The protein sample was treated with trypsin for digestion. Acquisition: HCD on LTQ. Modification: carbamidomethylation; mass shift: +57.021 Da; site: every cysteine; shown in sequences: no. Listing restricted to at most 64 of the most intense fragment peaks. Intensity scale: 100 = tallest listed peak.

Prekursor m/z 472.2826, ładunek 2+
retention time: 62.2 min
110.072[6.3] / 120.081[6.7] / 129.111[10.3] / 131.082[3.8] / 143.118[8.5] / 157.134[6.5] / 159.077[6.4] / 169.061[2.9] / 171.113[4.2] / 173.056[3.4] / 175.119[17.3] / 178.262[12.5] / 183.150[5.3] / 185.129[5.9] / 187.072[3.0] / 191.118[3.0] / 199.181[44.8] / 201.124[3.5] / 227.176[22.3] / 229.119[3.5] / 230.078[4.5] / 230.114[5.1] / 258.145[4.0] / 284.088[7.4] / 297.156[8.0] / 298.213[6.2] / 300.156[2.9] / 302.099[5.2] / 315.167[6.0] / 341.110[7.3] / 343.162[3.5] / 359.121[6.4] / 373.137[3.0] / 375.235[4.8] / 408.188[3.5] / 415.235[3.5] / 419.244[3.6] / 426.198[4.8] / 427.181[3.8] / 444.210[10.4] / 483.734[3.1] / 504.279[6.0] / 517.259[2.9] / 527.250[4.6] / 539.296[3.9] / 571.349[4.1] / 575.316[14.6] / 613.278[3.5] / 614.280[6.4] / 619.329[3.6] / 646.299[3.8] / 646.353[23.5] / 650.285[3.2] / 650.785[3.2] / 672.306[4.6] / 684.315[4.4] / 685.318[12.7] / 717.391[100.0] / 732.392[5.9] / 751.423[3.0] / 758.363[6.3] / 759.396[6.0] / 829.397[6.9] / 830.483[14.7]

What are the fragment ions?
717.39 (y7), 199.18 (a2), 646.35 (y6), 227.18 (b2), 175.12 (y1), 575.32 (y5), 157.13 (internal LA-CO), 298.21 (b3), 504.28 (y4), 315.17 (y6-NH3++), 185.13 (internal LA), 375.24 (y3), 201.12 (internal VT), 229.12 (internal EV), 343.16 (internal AAAE), 300.16 (internal AEV)

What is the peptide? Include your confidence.
* ILAAAEVTR | secure

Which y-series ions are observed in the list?
y1, y3, y4, y5, y6 and y7.

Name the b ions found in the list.
b2 and b3.